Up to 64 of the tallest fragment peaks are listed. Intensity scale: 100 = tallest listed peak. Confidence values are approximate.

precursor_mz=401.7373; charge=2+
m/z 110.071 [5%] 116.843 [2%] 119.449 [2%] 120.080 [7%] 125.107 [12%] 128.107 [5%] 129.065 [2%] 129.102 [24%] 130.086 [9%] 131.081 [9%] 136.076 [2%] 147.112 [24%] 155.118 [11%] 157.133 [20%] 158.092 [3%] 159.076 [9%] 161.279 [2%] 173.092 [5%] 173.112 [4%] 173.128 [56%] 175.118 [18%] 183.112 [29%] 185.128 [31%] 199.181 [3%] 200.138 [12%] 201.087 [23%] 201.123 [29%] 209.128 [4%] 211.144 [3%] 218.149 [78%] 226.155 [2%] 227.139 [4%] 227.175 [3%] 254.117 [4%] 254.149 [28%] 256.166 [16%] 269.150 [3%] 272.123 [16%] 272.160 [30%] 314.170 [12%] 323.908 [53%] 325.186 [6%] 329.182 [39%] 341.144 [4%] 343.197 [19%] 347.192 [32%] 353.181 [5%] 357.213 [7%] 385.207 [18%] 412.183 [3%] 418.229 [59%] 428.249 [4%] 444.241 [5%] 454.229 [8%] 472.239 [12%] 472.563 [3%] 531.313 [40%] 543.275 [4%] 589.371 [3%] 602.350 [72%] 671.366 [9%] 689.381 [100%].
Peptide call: LSALAEAK
Confidence in the match: 99%
PTMs: none; Molecular formula: C35H63N9O12; Explained intensity: 80%; Cleavages seen: 7 of 7; Residues whose order the peaks leave open: none
Peak annotations:
m/z 110.071 [5%](?) 116.843 [2%](?) 119.449 [2%](?) 120.080 [7%](?) 125.107 [12%](?) 128.107 [5%](?) 129.065 [2%](?) 129.102 [24%](y1-H2O) 130.086 [9%](y1-NH3) 131.081 [9%](internal-SA-CO) 136.076 [2%](?) 147.112 [24%](y1) 155.118 [11%](?) 157.133 [20%](internal-AL-CO) 158.092 [3%](?) 159.076 [9%](internal-SA) 161.279 [2%](?) 173.092 [5%](internal-AE-CO) 173.112 [4%](?) 173.128 [56%](a2) 175.118 [18%](?) 183.112 [29%](b2-H2O) 185.128 [31%](internal-AL) 199.181 [3%](?) 200.138 [12%](y2-H2O) 201.087 [23%](internal-AE) 201.123 [29%](b2) 209.128 [4%](?) 211.144 [3%](?) 218.149 [78%](y2) 226.155 [2%](?) 227.139 [4%](?) 227.175 [3%](?) 254.117 [4%](?) 254.149 [28%](b3-H2O) 256.166 [16%](internal-ALA) 269.150 [3%](?) 272.123 [16%](internal-AEA) 272.160 [30%](b3) 314.170 [12%](internal-LAE) 323.908 [53%](?) 325.186 [6%](?) 329.182 [39%](y3-H2O) 341.144 [4%](?) 343.197 [19%](internal-SALA) 347.192 [32%](y3) 353.181 [5%](?) 357.213 [7%](?) 385.207 [18%](internal-ALAE) 412.183 [3%](?) 418.229 [59%](y4) 428.249 [4%](?) 444.241 [5%](?) 454.229 [8%](?) 472.239 [12%](?) 472.563 [3%](?) 531.313 [40%](y5) 543.275 [4%](?) 589.371 [3%](?) 602.350 [72%](y6) 671.366 [9%](y7-H2O) 689.381 [100%](y7).

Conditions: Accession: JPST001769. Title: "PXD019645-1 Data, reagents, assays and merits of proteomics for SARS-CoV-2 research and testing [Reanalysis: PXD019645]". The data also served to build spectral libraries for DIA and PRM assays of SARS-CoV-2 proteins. Digest: trypsin. The experiment used Orbitrap Fusion Lumos as its mass spectrometer.